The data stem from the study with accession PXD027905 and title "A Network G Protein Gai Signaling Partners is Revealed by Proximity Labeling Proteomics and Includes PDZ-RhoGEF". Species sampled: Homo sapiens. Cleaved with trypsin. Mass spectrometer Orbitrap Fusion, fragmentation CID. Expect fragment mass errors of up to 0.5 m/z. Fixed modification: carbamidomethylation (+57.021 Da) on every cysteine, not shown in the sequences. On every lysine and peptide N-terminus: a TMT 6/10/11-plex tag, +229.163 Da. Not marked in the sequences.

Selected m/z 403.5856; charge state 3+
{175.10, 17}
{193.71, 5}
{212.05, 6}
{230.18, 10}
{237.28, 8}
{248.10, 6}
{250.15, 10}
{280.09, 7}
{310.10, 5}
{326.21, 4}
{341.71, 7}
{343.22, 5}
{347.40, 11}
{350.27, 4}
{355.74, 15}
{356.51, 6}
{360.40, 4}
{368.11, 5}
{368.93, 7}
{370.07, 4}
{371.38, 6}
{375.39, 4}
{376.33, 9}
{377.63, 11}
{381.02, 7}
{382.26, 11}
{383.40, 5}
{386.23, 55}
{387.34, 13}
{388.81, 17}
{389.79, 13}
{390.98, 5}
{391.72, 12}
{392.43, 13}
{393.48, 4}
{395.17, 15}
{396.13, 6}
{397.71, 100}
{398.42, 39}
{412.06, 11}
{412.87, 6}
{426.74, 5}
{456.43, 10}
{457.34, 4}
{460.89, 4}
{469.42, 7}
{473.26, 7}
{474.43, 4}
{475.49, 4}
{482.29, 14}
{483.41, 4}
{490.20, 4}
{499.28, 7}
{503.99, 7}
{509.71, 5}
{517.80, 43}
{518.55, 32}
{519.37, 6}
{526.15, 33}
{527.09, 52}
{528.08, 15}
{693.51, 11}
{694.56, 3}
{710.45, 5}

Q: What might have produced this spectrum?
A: LRPNIPNR, probability 98%

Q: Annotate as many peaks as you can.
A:
175.10: y1
386.23: y3
343.22: b1
517.80: b7²⁺
250.15: y4²⁺ or b2²⁺
355.74: y6²⁺ or b4²⁺
482.29: b2-NH3 or y4-NH3
397.71: precursor-H2O³⁺
387.34: y3 iso1

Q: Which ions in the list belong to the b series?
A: b1 and b7.